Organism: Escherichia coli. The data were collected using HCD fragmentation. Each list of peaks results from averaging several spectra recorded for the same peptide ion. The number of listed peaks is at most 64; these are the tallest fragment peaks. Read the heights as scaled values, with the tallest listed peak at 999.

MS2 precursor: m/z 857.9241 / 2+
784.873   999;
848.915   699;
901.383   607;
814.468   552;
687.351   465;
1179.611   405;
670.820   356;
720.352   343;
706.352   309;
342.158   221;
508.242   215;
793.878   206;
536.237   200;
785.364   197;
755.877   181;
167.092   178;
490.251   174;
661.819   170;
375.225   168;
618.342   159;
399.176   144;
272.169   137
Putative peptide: FGHH[+57.0215]GGNHPVKDVEK
ID confidence: leaning
Alternative assignments: [+57.0215]-FGHHGGNHPVKDVEK [doubtful]; FGH[+57.0215]HGGNHPVKDVEK [doubtful]
The site of the modification is ambiguous.
Species: Escherichia coli
Interpreted peaks under the best match:
784.873   999 <b14 2+>;
848.915   699 <p-H2O 2+>;
901.383   607 <b8>;
814.468   552 <y7>;
687.351   465 <y12 2+>;
1179.611   405 <y11>;
670.820   356 <b12 2+>;
720.352   343 <b13 2+>;
706.352   309 <unknown>;
342.158   221 <b3>;
508.242   215 <a4>;
793.878   206 <unknown>;
536.237   200 <b4>;
785.364   197 <b14 2+ isotope>;
755.877   181 <y13 2+>;
167.092   178 <unknown>;
490.251   174 <y4>;
661.819   170 <unknown>;
375.225   168 <y3>;
618.342   159 <y5>;
399.176   144 <unknown>;
272.169   137 <unknown>